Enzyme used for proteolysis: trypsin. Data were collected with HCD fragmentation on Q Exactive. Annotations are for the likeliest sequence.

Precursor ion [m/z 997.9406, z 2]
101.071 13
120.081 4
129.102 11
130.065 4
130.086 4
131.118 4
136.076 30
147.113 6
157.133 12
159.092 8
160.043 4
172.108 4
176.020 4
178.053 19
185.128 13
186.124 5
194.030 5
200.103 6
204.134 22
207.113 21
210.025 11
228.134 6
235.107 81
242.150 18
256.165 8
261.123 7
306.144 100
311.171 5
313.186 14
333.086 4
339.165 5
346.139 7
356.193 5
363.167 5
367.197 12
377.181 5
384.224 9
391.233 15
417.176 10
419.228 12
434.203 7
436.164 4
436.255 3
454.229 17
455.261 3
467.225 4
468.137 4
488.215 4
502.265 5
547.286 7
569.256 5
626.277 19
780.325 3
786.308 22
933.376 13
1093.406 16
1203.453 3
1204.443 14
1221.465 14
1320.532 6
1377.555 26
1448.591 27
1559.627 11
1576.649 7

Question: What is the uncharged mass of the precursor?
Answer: Evaluating 2 × (m/z − 1.00728) gives 1993.867 Da.

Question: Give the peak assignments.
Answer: y(1) +K (147.113); y(2) +G (204.134); y(3) +Y (367.197); y(4) +S (454.229); y(5) +D (569.256); y(6) +G (626.277); y(7) +C(+57.02) (786.308); y(8) +F (933.376); y(9) +C(+57.02) (1093.406); y(10) +Q (1221.465); y(11) +V (1320.532); y(12) +G (1377.555); y(13) +A (1448.591); y(14) +Q (1576.649); b(2) +YA (235.107); b(3) +A (306.144); b(4) +L (419.228); b(5) +Q (547.286); y(1)-H2O (129.102); y(1)-NH3 (130.086); y(2)-H2O (186.124); y(10)-H2O (1203.453); y(10)-NH3 (1204.443); y(14)-NH3 (1559.627); a(2) (207.113); a(4) (391.233); int(AL-CO) (157.133); int(QA-CO) (172.108); int(AL) (185.128); int(QA) (200.103); int(VQ) (228.134); int(LQ) (242.150); int(AAL) (256.165); int(ALQ) (313.186); int(C(+57.02)GD) (333.086); int(QAGV) (356.193); int(AALQ) (384.224); int(QC(+57.02)F) (436.164); int(C(+57.02)FC(+57.02)) (468.137); immonium Q (101.071); immonium F (120.081); immonium Y (136.076)

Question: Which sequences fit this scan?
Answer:
- YAALQAGVQC(+57.02)FC(+57.02)GDSYGK (high)